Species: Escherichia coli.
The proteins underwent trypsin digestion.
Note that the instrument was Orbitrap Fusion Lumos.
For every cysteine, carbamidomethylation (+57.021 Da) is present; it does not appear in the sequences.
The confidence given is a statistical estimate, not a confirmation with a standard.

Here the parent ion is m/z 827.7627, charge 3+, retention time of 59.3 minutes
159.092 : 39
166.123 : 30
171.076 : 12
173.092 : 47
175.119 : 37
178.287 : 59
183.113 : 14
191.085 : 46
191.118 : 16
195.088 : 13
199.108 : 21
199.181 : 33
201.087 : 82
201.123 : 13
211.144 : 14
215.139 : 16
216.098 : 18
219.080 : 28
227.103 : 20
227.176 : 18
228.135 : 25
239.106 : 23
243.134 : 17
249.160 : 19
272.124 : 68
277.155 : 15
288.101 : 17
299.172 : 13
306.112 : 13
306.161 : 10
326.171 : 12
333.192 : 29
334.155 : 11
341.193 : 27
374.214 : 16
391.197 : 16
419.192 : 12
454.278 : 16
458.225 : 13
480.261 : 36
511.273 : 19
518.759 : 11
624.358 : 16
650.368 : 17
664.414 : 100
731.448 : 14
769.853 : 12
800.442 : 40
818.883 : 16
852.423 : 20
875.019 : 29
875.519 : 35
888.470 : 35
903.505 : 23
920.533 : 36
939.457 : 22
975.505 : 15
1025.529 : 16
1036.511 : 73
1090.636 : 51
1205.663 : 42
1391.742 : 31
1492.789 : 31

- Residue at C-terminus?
  Residue: lysine (K).

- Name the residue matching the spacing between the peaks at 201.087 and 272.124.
  The gap is 71.037, which matches alanine (A), residue mass 71.037.

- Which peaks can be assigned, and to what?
  y6 (664.414); b2 (201.087); b3 (272.124); y10 (1090.636); a2 (173.092); y11 (1205.663); imm(W) (159.092); y8 (920.533); y12 (1391.742); y13 (1492.789); y3 (341.193); y8-NH3 (903.505); a4 (391.197); y4 (454.278); y17++ (975.505); int(GIQ) (299.172); int(LNTE) (458.225); b4 (419.192)

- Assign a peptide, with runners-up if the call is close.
  AEAFLNTELTWDGIQQPLLGHK, probability 0.99

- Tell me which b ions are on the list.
  b2, b3 and b4.